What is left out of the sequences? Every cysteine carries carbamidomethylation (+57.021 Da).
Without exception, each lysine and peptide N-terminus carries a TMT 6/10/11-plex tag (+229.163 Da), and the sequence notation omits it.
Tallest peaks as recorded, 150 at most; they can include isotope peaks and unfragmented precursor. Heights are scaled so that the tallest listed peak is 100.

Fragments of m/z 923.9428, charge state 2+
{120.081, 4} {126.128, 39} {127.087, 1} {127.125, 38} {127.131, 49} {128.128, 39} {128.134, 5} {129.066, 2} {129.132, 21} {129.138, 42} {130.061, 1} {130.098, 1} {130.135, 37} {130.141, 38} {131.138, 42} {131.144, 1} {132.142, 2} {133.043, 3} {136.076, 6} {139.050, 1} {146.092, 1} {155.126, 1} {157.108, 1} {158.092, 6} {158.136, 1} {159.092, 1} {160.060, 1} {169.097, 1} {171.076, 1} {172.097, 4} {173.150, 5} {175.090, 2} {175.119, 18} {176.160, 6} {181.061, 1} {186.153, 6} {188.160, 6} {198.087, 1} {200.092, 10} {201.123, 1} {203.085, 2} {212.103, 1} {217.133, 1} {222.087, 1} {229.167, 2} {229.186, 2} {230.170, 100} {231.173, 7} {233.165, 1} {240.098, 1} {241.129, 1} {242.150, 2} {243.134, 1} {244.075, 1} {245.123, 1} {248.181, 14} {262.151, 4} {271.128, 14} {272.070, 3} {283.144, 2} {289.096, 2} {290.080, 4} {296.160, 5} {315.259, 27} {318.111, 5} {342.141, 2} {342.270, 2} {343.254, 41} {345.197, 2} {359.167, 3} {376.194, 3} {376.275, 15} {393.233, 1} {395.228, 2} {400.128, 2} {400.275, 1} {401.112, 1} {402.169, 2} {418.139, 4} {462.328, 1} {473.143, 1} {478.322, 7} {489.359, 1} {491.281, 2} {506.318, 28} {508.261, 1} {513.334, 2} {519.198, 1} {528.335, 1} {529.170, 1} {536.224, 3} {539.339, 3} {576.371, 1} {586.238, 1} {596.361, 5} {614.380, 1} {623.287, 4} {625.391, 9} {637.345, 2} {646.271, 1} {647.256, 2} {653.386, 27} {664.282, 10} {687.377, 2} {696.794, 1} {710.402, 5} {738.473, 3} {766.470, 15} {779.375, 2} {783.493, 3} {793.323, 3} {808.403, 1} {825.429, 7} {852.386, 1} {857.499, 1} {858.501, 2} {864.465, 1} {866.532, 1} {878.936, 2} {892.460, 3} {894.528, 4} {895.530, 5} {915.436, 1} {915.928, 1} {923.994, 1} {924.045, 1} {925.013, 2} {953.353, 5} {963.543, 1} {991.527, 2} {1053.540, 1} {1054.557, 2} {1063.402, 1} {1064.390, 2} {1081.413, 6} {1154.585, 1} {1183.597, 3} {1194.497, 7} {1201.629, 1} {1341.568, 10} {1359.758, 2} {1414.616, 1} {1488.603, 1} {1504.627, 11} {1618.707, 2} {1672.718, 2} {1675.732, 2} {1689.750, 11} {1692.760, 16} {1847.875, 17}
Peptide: LYFLQCEQCNSR, 0.99
Modifications: only the fixed ones | Molecular formula: C76[13C]4H124N21[15N]O24S2 | Calculated monoisotopic mass: 1845.8705 Da | Matched intensity: 74% | Bond coverage: 11 of 11 | Precursor neutral mass: 1845.871 Da | Order not fixed by the main ion series: none
Annotation:
mz,ion
175.119,y1
262.151,y2
376.194,y3
536.224,y4
664.282,y5
793.323,y6
953.353,y7
1081.413,y8
1194.497,y9
1341.568,y10
1504.627,y11
343.254,b1
506.318,b2
653.386,b3
766.470,b4
894.528,b5
1054.557,b6
1183.597,b7
157.108,y1-H2O
158.092,y1-NH3
245.123,y2-NH3
359.167,y3-NH3
519.198,y4-NH3
646.271,y5-H2O
647.256,y5-NH3
1063.402,y8-H2O
1064.390,y8-NH3
315.259,a1
478.322,a2
625.391,a3
738.473,a4
866.532,a5
915.436,precursor-NH3²⁺
242.150,LQ internal
272.070,CE-H2O internal
289.096,QC internal
290.080,CE internal
400.128,QCE-H2O internal
418.139,QCE internal
120.081,immonium F
133.043,immonium C(cam)
136.076,immonium Y
230.170,cleaved tag
126.128,tag reporter
127.125,tag reporter
127.131,tag reporter
128.128,tag reporter
128.134,tag reporter
129.132,tag reporter
129.138,tag reporter
130.135,tag reporter
130.141,tag reporter
131.138,tag reporter
131.144,tag reporter
132.142,tag reporter M+1
231.173,cleaved tag M+1

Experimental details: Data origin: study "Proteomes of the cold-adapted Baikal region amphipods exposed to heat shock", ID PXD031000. Conditions of this sample: organism: Eulimnogammarus cyaneus; material: whole body; mixed conditions: heat shock (24.6 °C, 24 h), control 6 °C before and after exposition, pooled reference. Digestion enzyme: trypsin. Acquisition instrument: Q Exactive. Fragments with a clear isotope pattern were recalculated as singly charged ions.